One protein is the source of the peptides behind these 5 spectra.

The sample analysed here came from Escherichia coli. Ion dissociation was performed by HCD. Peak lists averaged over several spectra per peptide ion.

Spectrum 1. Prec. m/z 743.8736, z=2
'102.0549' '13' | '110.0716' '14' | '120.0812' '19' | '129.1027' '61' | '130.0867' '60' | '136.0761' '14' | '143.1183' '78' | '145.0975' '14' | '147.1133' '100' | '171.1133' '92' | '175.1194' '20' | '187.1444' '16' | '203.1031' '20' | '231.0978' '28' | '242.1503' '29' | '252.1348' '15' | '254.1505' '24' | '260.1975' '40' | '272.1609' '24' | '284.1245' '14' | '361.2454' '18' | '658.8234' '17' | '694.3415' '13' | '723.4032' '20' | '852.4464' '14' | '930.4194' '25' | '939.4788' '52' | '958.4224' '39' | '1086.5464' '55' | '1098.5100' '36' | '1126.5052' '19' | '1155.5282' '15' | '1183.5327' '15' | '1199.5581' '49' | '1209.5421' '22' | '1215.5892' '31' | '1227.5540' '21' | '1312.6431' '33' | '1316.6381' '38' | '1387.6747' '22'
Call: VATEFSETAPATLK with a sodium ion in place of a proton (+21.982 Da); the site is not settled
Est. probability: 99%
Peak labels:
'102.0549' '13' "immonium E" | '110.0716' '14' "?" | '120.0812' '19' "immonium F" | '129.1027' '61' "y1-H2O" | '130.0867' '60' "y1-NH3" | '136.0761' '14' "?" | '143.1183' '78' "a2" | '145.0975' '14' "?" | '147.1133' '100' "y1" | '171.1133' '92' "b2" | '175.1194' '20' "?" | '187.1444' '16' "?" | '203.1031' '20' "TE-CO internal" | '231.0978' '28' "TE internal" | '242.1503' '29' "?" | '252.1348' '15' "?" | '254.1505' '24' "b3-H2O" | '260.1975' '40' "y2" | '272.1609' '24' "b3" | '284.1245' '14' "?" | '361.2454' '18' "y3" | '658.8234' '17' "y12++" | '694.3415' '13' "y13++" | '723.4032' '20' "?" | '852.4464' '14' "y8" | '930.4194' '25' "a9" | '939.4788' '52' "y9" | '958.4224' '39' "b9" | '1086.5464' '55' "y10" | '1098.5100' '36' "a11" | '1126.5052' '19' "b11" | '1155.5282' '15' "?" | '1183.5327' '15' "?" | '1199.5581' '49' "a12" | '1209.5421' '22' "b12-H2O" | '1215.5892' '31' "y11" | '1227.5540' '21' "b12" | '1312.6431' '33' "?" | '1316.6381' '38' "y12" | '1387.6747' '22' "y13"

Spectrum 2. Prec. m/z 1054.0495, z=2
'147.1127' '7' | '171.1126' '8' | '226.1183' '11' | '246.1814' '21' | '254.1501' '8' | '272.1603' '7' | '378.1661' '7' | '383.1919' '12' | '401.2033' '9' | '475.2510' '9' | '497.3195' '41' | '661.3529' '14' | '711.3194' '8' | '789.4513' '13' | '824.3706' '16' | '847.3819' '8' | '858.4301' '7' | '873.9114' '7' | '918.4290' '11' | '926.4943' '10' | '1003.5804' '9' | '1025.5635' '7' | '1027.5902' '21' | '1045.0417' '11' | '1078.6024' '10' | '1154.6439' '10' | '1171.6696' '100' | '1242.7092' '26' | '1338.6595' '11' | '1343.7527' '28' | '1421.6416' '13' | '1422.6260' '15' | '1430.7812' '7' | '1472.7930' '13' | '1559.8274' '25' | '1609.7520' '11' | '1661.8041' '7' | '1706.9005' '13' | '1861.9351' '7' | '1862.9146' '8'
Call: VATEFSETAPATLKSVNDVK
Est. probability: 99%
Peak labels:
'147.1127' '7' "y1" | '171.1126' '8' "b2" | '226.1183' '11' "?" | '246.1814' '21' "y2" | '254.1501' '8' "b3-H2O" | '272.1603' '7' "b3" | '378.1661' '7' "TEF internal" | '383.1919' '12' "b4-H2O" | '401.2033' '9' "b4" | '475.2510' '9' "y4" | '497.3195' '41' "?" | '661.3529' '14' "y6" | '711.3194' '8' "?" | '789.4513' '13' "y7" | '824.3706' '16' "?" | '847.3819' '8' "b8-H2O" | '858.4301' '7' "?" | '873.9114' '7' "?" | '918.4290' '11' "b9-H2O" | '926.4943' '10' "?" | '1003.5804' '9' "y9" | '1025.5635' '7' "?" | '1027.5902' '21' "?" | '1045.0417' '11' "precursor-H2O++" | '1078.6024' '10' "?" | '1154.6439' '10' "y11-NH3" | '1171.6696' '100' "y11" | '1242.7092' '26' "y12" | '1338.6595' '11' "?" | '1343.7527' '28' "y13" | '1421.6416' '13' "?" | '1422.6260' '15' "?" | '1430.7812' '7' "?" | '1472.7930' '13' "y14" | '1559.8274' '25' "y15" | '1609.7520' '11' "?" | '1661.8041' '7' "?" | '1706.9005' '13' "y16" | '1861.9351' '7' "b18" | '1862.9146' '8' "b18 M+1"

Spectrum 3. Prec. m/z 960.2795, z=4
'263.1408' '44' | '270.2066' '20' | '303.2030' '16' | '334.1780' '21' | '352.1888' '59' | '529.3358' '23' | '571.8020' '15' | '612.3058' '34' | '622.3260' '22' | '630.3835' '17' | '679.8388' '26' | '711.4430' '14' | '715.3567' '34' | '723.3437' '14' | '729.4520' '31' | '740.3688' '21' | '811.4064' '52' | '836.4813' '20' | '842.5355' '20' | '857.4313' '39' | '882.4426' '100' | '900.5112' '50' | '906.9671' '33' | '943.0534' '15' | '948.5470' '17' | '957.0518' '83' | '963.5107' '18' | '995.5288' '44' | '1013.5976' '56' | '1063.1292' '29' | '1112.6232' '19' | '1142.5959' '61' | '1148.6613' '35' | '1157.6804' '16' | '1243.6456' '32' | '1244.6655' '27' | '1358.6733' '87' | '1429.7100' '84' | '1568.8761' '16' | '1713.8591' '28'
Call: VSTKLTVLDSLSKIADQLIVGGGIAN[+0.9840]TFIAAQGHDVGK
Est. probability: 99%
Peak labels:
'263.1408' '44' "?" | '270.2066' '20' "?" | '303.2030' '16' "y3" | '334.1780' '21' "?" | '352.1888' '59' "?" | '529.3358' '23' "b5" | '571.8020' '15' "y11++" | '612.3058' '34' "y6" | '622.3260' '22' "y12++" | '630.3835' '17' "b6" | '679.8388' '26' "y13++" | '711.4430' '14' "b7-H2O" | '715.3567' '34' "y14++" | '723.3437' '14' "y7-NH3" | '729.4520' '31' "b7" | '740.3688' '21' "y7" | '811.4064' '52' "y8" | '836.4813' '20' "b16++" | '842.5355' '20' "b8" | '857.4313' '39' "y18++" | '882.4426' '100' "y9" | '900.5112' '50' "b17++" | '906.9671' '33' "y19++" | '943.0534' '15' "?" | '948.5470' '17' "?" | '957.0518' '83' "b18++" | '963.5107' '18' "y20++" | '995.5288' '44' "y10" | '1013.5976' '56' "b19++" | '1063.1292' '29' "b20++" | '1112.6232' '19' "?" | '1142.5959' '61' "y11" | '1148.6613' '35' "b23++" | '1157.6804' '16' "b11" | '1243.6456' '32' "y12" | '1244.6655' '27' "y12 M+1" | '1358.6733' '87' "y13" | '1429.7100' '84' "y14" | '1568.8761' '16' "?" | '1713.8591' '28' "y18"

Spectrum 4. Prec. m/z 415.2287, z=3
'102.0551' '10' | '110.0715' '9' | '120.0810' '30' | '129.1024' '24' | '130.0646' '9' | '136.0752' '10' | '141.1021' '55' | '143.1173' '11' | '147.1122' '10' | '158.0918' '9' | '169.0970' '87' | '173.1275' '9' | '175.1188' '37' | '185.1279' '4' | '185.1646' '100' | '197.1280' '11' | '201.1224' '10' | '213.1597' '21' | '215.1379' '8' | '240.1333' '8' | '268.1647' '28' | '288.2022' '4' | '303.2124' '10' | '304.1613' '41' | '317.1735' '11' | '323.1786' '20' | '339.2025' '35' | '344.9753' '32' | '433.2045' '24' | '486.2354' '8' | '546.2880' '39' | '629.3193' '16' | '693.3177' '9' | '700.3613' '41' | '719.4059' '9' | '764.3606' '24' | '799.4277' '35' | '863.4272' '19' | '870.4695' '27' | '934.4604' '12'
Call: VLPAVAM[+15.9949]LEER
Est. probability: 99%
Peak labels:
'102.0551' '10' "immonium E" | '110.0715' '9' "?" | '120.0810' '30' "?" | '129.1024' '24' "?" | '130.0646' '9' "?" | '136.0752' '10' "?" | '141.1021' '55' "?" | '143.1173' '11' "?" | '147.1122' '10' "?" | '158.0918' '9' "y1-NH3" | '169.0970' '87' "?" | '173.1275' '9' "?" | '175.1188' '37' "y1" | '185.1279' '4' "?" | '185.1646' '100' "a2" | '197.1280' '11' "?" | '201.1224' '10' "?" | '213.1597' '21' "b2" | '215.1379' '8' "?" | '240.1333' '8' "?" | '268.1647' '28' "PAV internal" | '288.2022' '4' "?" | '303.2124' '10' "?" | '304.1613' '41' "y2" | '317.1735' '11' "?" | '323.1786' '20' "?" | '339.2025' '35' "PAVA internal" | '344.9753' '32' "?" | '433.2045' '24' "y3" | '486.2354' '8' "PAVAM[+15.9949] internal" | '546.2880' '39' "y4" | '629.3193' '16' "y5-CH4SO" | '693.3177' '9' "y5" | '700.3613' '41' "y6-CH4SO" | '719.4059' '9' "?" | '764.3606' '24' "y6" | '799.4277' '35' "y7-CH4SO" | '863.4272' '19' "y7" | '870.4695' '27' "y8-CH4SO" | '934.4604' '12' "y8"

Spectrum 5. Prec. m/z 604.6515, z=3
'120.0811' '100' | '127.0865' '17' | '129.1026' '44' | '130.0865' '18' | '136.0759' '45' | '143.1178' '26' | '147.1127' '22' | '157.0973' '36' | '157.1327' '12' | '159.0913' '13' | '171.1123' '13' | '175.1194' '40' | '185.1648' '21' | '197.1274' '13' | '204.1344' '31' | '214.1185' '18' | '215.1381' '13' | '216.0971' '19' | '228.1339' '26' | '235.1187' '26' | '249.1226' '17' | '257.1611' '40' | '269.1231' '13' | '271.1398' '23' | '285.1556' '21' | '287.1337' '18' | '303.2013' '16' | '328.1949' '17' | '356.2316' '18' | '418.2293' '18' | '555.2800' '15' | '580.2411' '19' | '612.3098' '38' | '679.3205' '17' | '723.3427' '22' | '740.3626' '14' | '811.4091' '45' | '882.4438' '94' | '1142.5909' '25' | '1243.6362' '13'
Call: VGGGIANTFIAAQGHDVGK
Est. probability: 99%
Peak labels:
'120.0811' '100' "immonium F" | '127.0865' '17' "?" | '129.1026' '44' "a2" | '130.0865' '18' "y1-NH3" | '136.0759' '45' "?" | '143.1178' '26' "GI-CO internal" | '147.1127' '22' "y1" | '157.0973' '36' "b2" | '157.1327' '12' "?" | '159.0913' '13' "?" | '171.1123' '13' "GI internal" | '175.1194' '40' "?" | '185.1648' '21' "?" | '197.1274' '13' "?" | '204.1344' '31' "y2" | '214.1185' '18' "b3" | '215.1381' '13' "?" | '216.0971' '19' "NT internal" | '228.1339' '26' "GGI internal" | '235.1187' '26' "?" | '249.1226' '17' "TF internal" | '257.1611' '40' "?" | '269.1231' '13' "ANT-H2O internal" | '271.1398' '23' "b4" | '285.1556' '21' "GGGI internal" | '287.1337' '18' "ANT internal" | '303.2013' '16' "y3" | '328.1949' '17' "?" | '356.2316' '18' "?" | '418.2293' '18' "y4" | '555.2800' '15' "?" | '580.2411' '19' "?" | '612.3098' '38' "y6" | '679.3205' '17' "?" | '723.3427' '22' "y7-NH3" | '740.3626' '14' "y7" | '811.4091' '45' "y8" | '882.4438' '94' "y9" | '1142.5909' '25' "y11" | '1243.6362' '13' "y12"

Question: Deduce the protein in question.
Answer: Phosphoglycerate kinase (pgk, P0A799).

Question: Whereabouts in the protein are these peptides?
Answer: VSTKLTVLDSLSKIADQLIVGGGIANTFIAAQGHDVGK (194-231), VGGGIANTFIAAQGHDVGK (213-231), VATEFSETAPATLK (259-272), VATEFSETAPATLKSVNDVK (259-278), VLPAVAMLEER (374-384).

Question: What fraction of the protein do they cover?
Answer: 69 of 387 residues; coverage 18%.